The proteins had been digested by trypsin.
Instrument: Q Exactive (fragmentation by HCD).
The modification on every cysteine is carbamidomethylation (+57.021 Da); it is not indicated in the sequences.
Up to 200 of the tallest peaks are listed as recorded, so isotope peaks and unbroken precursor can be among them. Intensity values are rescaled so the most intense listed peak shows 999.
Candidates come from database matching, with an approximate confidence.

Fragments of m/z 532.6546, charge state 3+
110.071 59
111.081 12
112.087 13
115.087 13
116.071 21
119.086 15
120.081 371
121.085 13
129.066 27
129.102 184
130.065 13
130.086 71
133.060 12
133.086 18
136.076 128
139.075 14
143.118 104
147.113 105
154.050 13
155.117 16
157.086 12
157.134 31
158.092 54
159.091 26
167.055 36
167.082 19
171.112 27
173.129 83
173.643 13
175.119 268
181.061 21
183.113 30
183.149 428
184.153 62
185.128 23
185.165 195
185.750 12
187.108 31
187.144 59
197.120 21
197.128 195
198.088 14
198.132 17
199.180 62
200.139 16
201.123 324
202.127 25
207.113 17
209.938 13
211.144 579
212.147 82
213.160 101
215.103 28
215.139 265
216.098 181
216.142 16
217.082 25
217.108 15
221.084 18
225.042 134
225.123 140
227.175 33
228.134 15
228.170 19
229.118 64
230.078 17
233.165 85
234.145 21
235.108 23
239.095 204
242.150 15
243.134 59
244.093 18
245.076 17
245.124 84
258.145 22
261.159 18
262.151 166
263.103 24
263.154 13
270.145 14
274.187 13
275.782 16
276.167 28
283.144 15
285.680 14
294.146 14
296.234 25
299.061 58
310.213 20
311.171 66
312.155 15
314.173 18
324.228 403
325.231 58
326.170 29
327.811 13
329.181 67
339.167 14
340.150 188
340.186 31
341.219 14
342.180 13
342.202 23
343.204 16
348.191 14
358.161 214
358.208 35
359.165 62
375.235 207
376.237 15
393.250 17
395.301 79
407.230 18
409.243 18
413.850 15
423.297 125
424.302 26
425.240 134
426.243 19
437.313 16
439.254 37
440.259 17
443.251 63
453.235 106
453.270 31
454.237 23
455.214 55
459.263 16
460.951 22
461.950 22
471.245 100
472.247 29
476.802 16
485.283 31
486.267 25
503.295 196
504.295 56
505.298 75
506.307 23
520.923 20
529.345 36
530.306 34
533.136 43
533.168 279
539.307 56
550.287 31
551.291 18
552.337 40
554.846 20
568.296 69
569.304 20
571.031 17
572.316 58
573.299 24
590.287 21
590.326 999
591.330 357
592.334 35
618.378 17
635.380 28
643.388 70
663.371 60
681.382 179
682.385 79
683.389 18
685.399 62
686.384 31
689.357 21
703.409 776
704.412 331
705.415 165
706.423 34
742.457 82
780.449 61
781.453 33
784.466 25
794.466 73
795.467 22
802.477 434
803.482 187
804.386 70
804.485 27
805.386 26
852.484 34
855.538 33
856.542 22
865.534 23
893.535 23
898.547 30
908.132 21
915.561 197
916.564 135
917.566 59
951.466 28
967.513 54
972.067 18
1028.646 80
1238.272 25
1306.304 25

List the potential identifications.
ELDIPLLVLSQLSR, probability 0.99

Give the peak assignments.
112.087	Imm-R-NH3
158.092	y(1)-NH3
173.129	int. LS-CO
175.119	y(1)
183.113	int. LS-H2O
183.149	int. IP-CO
184.153	int. IP-CO iso1
185.165	int. LV-CO
198.088	int. SQ-H2O
199.180	int. LL-CO
201.123	int. LS
202.127	int. LS iso1
211.144	int. IP
212.147	int. IP iso1
213.160	int. LV
215.139	a(2)
216.098	int. SQ
216.142	a(2) iso1
225.123	b(2)-H2O
227.175	int. LL
229.118	int. LD
242.150	int. QL
243.134	b(2)
245.124	y(2)-NH3
262.151	y(2)
263.154	y(2) iso1
311.171	int. LSQ-H2O
324.228	int. IPL
325.231	int. IPL iso1
326.170	int. DIP
329.181	int. LSQ
340.150	b(3)-H2O
342.202	int. LDI
358.161	b(3)
358.208	y(3)-NH3
359.165	b(3) iso1
375.235	y(3)
376.237	y(3) iso1
423.297	int. PLLV
424.302	int. PLLV iso1
437.313	int. IPLL
439.254	int. LDIP
440.259	int. LDIP iso1
443.251	a(4)
453.235	b(4)-H2O
454.237	b(4)-H2O iso1
471.245	b(4)
472.247	b(4) iso1
485.283	y(4)-H2O
486.267	y(4)-NH3
503.295	y(4)
504.295	y(4) iso1
550.287	b(5)-H2O
551.291	b(5)-H2O iso1
554.846	y(10)-NH3²⁺
568.296	b(5)
569.304	b(5) iso1
572.316	y(5)-H2O
573.299	y(5)-NH3
590.326	y(5)
591.330	y(5) iso1
592.334	y(5) iso2
663.371	b(6)-H2O
681.382	b(6)
682.385	b(6) iso1
683.389	b(6) iso2
685.399	y(6)-H2O
686.384	y(6)-NH3
703.409	y(6)
704.412	y(6) iso1
705.415	y(6) iso2
706.423	y(6) iso3
784.466	y(7)-H2O
794.466	b(7)
795.467	b(7) iso1
802.477	y(7)
803.482	y(7) iso1
804.485	y(7) iso2
865.534	a(8)
893.535	b(8)
915.561	y(8)
916.564	y(8) iso1
917.566	y(8) iso2
1028.646	y(9)

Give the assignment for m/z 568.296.
Peak at m/z 568.296, assigned b(5): the first 5 residues (ELDIP), charge 1+.